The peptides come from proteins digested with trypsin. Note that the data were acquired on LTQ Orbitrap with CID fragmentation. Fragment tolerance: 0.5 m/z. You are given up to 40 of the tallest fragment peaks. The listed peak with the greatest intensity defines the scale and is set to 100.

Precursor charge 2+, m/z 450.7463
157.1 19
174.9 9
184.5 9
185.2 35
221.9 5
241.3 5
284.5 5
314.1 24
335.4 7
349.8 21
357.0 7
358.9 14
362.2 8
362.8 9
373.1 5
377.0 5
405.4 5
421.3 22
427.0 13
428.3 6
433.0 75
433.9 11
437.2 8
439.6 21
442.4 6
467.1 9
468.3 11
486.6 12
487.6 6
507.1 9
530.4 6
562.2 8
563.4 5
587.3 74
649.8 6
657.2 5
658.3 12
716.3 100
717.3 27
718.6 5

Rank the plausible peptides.
1) ALELPSDR, firm, 98%

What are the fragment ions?
y1: 174.9
y3: 377.0
y5: 587.3
y6: 716.3
y6²⁺: 358.9
b2: 185.2
b3: 314.1
b4: 427.0
y6-H2O²⁺: 349.8
a2 or y1-H2O: 157.1
y6 M+1: 717.3

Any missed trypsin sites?
Count: 0.

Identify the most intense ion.
For m/z 716.3, the assignment is y6: the last 6 residues (ELPSDR), charge 1+.

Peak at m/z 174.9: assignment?
The ion y1 accounts for m/z 174.9: the last residue (R), charge 1+.

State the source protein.
Protein FAM135B (FAM135B, Q49AJ0), residues 704 to 711.